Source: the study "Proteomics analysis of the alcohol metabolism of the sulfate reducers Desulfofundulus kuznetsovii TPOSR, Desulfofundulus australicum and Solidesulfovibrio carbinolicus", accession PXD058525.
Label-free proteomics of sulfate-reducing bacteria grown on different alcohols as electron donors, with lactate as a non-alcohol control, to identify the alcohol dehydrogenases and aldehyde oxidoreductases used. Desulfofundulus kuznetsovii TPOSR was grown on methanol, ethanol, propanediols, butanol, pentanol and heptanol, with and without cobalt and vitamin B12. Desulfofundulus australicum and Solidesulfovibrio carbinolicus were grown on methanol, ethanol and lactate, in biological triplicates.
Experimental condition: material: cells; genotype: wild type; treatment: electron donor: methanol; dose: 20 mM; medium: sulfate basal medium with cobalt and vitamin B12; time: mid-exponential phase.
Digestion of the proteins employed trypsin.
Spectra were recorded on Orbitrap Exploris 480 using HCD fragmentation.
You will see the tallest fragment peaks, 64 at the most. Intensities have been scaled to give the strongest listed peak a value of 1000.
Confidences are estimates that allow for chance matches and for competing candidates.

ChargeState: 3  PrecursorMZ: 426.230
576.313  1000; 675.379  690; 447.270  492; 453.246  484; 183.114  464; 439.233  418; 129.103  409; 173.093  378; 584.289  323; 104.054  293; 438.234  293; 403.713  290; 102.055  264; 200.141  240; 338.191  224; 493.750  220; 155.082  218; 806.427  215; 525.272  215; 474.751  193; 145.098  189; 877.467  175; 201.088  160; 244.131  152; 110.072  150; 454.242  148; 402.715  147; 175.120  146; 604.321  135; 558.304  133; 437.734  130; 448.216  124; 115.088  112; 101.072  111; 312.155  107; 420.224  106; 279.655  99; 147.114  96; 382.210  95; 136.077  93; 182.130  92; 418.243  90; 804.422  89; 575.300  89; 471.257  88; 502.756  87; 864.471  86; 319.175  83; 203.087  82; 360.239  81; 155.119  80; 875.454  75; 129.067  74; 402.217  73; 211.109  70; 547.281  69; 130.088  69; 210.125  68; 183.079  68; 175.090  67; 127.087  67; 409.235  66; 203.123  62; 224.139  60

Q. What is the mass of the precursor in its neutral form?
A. It comes to 1275.668 Da, via (m/z − 1.00728) × 3.

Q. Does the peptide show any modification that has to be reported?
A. No modification to report.

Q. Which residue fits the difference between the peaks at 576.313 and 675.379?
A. Gap: 99.066 | Match: valine (V) | Residue mass: 99.068

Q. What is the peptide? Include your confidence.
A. QVTAAMVESGRK
Certainty: 0.99

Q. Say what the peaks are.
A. 101.072 = a1 | 102.055 = imm. E | 104.054 = imm. M | 129.103 = y1-H2O | 130.088 = y1-NH3 | 145.098 = TA-CO internal | 147.114 = y1 | 155.082 = TA-H2O internal | 173.093 = TA internal | 175.090 = AM-CO internal | 200.141 = a2 | 203.087 = AM internal | 210.125 = b2-H2O | 211.109 = b2-NH3 | 224.139 = y4++ | 244.131 = TAA internal | 279.655 = y5-H2O++ | 312.155 = b3-NH3 | 338.191 = y6++ | 360.239 = y3 | 382.210 = b4-H2O | 403.713 = y7++ | 420.224 = precursor-H2O+++ | 439.233 = y8++ | 447.270 = y4 | 453.246 = b5-H2O | 471.257 = b5 | 474.751 = y9++ | 525.272 = y10++ | 558.304 = y5-H2O | 576.313 = y5 | 584.289 = b6-H2O | 675.379 = y6 | 806.427 = y7 | 877.467 = y8